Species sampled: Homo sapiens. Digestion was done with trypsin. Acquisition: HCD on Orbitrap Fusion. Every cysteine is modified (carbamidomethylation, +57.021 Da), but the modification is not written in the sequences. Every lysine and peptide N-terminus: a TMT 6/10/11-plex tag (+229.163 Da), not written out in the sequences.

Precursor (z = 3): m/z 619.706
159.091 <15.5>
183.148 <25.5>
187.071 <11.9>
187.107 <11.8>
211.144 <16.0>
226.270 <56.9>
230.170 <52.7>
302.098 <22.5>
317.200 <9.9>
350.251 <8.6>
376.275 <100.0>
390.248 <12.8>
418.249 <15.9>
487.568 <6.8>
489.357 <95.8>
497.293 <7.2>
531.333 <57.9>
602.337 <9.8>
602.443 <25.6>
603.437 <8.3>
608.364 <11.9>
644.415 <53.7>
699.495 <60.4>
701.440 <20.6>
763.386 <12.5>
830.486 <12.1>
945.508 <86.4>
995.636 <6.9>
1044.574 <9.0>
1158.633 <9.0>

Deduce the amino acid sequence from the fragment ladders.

Neutral precursor mass: 1856.096 Da, from m/z 619.706 at charge 3+.

Series: y; read from: C-terminus; start: water plus a proton (19.018):
y1 376.275: +357.257 = K(+229.16)
y2 489.357: +113.082 = L/I
y3 602.443: +113.086 = L/I
y4 699.495: +97.052 = P
What remains between the final y ion and the whole peptide (MH+)? 1157.61 = an unresolved gap

The b series is read from the N-terminus and starts from a proton (1.007):
b1 317.200: +316.193 = S with the terminal +229.16
b2 418.249: +101.049 = T
b3 531.333: +113.084 = L/I
b4 644.415: +113.082 = L/I
b5 701.440: +57.025 = G
b6 830.486: +129.046 = E
b7 945.508: +115.022 = D
b8 1044.574: +99.066 = V

Given the precursor mass, the b ion at 1044.574 and the y ion at 699.495 break bonds that are 114.04 apart: N

The spectrum is assigned to STLIGEDVNPLIK, calculated mass 1856.102 Da. Caveat: nothing in these steps tells L from I.

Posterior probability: 99%
Peak assignments: {"y1": 376.275, "y2": 489.357, "y3": 602.443, "y4": 699.495, "y4^2+": 350.251, "b1": 317.200, "b2": 418.249, "b3": 531.333, "b4": 644.415, "b5": 701.440, "b6": 830.486, "b7": 945.508, "b8": 1044.574, "int(PL-28)": 183.148, "int(GE)": 187.071, "int(PL)": 211.144, "int(GED)": 302.098, "cleaved tag": 230.170}